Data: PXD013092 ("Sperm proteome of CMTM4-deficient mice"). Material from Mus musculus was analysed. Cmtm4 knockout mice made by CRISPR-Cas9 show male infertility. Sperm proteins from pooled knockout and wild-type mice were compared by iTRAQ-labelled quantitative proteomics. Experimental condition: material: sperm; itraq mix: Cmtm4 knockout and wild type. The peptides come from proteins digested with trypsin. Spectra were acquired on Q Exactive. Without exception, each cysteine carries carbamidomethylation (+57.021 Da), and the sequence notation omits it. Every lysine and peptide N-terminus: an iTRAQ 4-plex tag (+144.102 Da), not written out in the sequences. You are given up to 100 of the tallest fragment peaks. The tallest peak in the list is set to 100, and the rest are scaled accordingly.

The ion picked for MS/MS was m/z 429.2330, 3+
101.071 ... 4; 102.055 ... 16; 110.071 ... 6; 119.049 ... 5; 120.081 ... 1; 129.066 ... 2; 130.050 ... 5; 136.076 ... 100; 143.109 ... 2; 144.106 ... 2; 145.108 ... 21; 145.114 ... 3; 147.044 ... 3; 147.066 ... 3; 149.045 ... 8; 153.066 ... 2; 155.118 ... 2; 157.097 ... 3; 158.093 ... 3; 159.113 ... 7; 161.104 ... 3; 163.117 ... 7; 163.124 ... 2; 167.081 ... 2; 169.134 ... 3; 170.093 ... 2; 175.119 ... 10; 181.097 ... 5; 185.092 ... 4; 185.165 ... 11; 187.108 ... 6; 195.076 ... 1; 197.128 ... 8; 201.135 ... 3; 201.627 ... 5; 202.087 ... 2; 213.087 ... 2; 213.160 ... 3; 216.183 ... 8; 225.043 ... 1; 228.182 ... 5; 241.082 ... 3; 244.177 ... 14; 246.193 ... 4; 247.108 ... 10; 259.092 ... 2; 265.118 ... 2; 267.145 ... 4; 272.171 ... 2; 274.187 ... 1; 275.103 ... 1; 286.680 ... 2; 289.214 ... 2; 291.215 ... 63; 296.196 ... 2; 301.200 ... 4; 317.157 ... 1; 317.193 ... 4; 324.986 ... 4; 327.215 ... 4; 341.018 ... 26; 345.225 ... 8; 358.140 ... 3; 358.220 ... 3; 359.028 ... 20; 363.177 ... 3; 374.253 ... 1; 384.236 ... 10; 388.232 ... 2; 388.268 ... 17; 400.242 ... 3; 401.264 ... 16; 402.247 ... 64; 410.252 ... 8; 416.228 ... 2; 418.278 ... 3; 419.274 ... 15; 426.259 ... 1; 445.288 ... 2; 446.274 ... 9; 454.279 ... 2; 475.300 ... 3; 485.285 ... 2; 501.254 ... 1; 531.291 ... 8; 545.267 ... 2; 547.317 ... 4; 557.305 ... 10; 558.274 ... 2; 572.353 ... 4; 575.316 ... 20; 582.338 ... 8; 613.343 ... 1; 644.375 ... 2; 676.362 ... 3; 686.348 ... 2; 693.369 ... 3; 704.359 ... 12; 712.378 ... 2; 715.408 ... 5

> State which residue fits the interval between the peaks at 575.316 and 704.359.
The spacing comes out at 129.043. That corresponds to glutamate (E), residue mass 129.043.

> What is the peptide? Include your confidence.
VTTEEYQK
Certainty: very high

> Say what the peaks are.
291.22  y1
419.27  y2
582.34  y3
244.18  b1
345.23  b2
446.27  b3
575.32  b4
704.36  b5
274.19  y1-NH3
401.26  y2-H2O
402.25  y2-NH3
201.63  y2-NH3^2
693.37  y4-H2O
327.22  b2-H2O
557.31  b4-H2O
686.35  b5-H2O
216.18  a1
418.28  a3
547.32  a4
676.36  a5
241.08  internal EE-H2O
259.09  internal EE
101.07  imm Q
102.06  imm E
136.08  imm Y
145.11  whole tag

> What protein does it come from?
MICOS complex subunit Mic19 (Chchd3, Q9CRB9), residues 158 to 165.

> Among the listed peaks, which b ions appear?
b1, b2, b3, b4 and b5.